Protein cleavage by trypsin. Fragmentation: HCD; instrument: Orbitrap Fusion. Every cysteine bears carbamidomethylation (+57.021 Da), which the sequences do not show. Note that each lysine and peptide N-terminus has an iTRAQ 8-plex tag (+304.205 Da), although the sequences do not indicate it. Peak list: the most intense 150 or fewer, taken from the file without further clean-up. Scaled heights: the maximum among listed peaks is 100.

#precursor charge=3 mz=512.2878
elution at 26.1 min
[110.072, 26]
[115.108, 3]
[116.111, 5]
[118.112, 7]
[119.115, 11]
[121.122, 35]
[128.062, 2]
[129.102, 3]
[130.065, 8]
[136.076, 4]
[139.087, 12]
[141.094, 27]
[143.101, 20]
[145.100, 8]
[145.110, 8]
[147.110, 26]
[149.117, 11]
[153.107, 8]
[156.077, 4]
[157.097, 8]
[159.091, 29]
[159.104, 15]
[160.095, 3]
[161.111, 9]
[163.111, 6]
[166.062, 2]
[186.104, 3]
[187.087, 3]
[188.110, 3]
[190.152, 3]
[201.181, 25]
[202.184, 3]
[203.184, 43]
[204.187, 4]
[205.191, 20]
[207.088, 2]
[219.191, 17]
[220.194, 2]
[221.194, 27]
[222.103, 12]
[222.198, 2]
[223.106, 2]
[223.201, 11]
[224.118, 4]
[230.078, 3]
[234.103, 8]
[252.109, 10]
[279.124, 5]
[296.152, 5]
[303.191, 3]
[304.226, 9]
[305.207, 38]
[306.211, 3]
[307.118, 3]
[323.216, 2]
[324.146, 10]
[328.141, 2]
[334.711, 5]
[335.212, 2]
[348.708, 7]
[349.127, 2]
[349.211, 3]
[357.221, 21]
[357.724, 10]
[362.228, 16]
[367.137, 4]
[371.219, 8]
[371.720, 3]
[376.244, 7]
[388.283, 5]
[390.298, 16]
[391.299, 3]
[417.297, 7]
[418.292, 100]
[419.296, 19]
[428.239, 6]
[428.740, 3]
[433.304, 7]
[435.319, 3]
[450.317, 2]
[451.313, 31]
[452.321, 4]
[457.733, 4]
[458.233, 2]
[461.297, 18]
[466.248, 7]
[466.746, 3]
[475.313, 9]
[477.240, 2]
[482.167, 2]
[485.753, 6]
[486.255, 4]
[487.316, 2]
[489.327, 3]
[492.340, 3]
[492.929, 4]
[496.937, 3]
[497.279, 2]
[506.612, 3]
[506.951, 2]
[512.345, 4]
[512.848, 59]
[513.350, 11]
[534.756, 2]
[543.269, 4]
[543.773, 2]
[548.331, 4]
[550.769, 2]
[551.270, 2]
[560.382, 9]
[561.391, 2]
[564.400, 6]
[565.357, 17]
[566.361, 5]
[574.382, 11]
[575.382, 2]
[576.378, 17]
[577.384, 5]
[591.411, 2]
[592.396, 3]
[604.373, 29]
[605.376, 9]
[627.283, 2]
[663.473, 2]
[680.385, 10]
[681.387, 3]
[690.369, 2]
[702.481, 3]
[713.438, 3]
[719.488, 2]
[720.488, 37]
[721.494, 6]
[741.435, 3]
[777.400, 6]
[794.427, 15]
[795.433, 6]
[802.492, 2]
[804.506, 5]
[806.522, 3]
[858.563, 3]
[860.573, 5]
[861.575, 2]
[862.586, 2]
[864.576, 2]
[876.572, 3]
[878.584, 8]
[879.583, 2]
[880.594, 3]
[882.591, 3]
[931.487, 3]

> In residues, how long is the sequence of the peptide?
7 amino acid residues.

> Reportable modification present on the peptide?
No, none to report.

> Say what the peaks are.
451.313 y1 +K | 565.357 y2 +N | 680.385 y3 +D | 794.427 y4 +N | 931.487 y5 +H | 466.248 y5 2+ | 418.292 b1 +I | 604.373 b2 +W | 741.435 b3 +H | 371.219 b3 2+ | 428.239 b4 2+ +N | 485.753 b5 2+ +D | 433.304 y1-H2O | 548.331 y2-NH3 | 777.400 y4-NH3 | 457.733 y5-NH3 2+ | 550.769 y6-NH3 2+ | 477.240 b5-NH3 2+ | 390.298 a1 | 576.378 a2 | 713.438 a3 | 506.612 precursor-NH3 3+ | 367.137 int. HND | 110.072 Imm-H | 159.091 Imm-W | 115.108 reporter ion | 116.111 reporter ion | 118.112 reporter ion | 119.115 reporter ion | 121.122 reporter ion | 160.095 Imm-W iso1 | 371.720 b3 2+ iso1 | 391.299 a1 iso1 | 419.296 b1 iso1 | 428.740 b4 2+ iso1 | 452.321 y1 iso1 | 458.233 y5-NH3 2+ iso1 | 466.746 y5 2+ iso1 | 486.255 b5 2+ iso1 | 506.951 precursor-NH3 3+ iso1 | 551.270 y6-NH3 2+ iso1 | 566.361 y2 iso1 | 577.384 a2 iso1 | 605.376 b2 iso1 | 681.387 y3 iso1 | 795.433 y4 iso1

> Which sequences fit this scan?
IWHNDNK (0.99)

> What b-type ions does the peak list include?
b1, b2, b3, b4 and b5.

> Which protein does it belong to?
Creatine kinase B-type (CKB, Q29594), residues 217 to 223 (shared; other genes: 1).

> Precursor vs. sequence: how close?
Calculation gives m/z 512.2911, hence an error of -6.4 ppm.